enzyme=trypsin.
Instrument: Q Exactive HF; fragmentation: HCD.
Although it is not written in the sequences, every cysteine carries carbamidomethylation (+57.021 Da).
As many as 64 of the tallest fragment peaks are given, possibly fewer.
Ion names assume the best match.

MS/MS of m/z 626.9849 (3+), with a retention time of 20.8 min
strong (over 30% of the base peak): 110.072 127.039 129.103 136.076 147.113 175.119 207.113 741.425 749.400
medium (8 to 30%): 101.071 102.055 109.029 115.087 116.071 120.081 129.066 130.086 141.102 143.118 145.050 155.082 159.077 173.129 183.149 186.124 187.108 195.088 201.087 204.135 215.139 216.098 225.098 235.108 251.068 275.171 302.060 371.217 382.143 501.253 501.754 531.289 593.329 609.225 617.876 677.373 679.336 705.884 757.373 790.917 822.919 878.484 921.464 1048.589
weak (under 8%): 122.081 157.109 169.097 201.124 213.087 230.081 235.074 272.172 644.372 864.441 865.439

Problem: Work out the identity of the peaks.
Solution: {"147.11": "y1", "204.14": "y2", "275.17": "y3", "531.29": "y6", "644.37": "y7", "741.43": "y8", "371.22": "y8^2+", "878.48": "y9", "1048.59": "y11", "593.33": "y12^2+", "677.37": "y14^2+", "705.88": "y15^2+", "749.40": "y16^2+", "822.92": "y17^2+", "235.11": "b2", "382.14": "b3", "129.10": "y1-18", "130.09": "y1-17", "186.12": "y2-18", "187.11": "y2-17", "790.92": "y17-64^2+", "207.11": "a2", "101.07": "internal-AG-28", "129.07": "internal-AG", "141.10": "internal-PA-28", "155.08": "internal-GP", "169.10": "internal-PA", "195.09": "internal-HG", "235.07": "internal-M(ox)S", "110.07": "imm(H)", "136.08": "imm(Y)"}

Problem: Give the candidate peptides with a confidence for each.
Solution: AYM(ox)SGPAHGIHPLANAAGK (99%)

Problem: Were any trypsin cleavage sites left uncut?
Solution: No, none.

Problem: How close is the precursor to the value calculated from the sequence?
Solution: The error is +6.5 ppm, given a calculated m/z of 626.9808.

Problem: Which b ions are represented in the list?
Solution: b2 and b3.

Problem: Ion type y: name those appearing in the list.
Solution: y1, y2, y3, y6, y7, y8, y9, y11, y12, y14, y15, y16 and y17.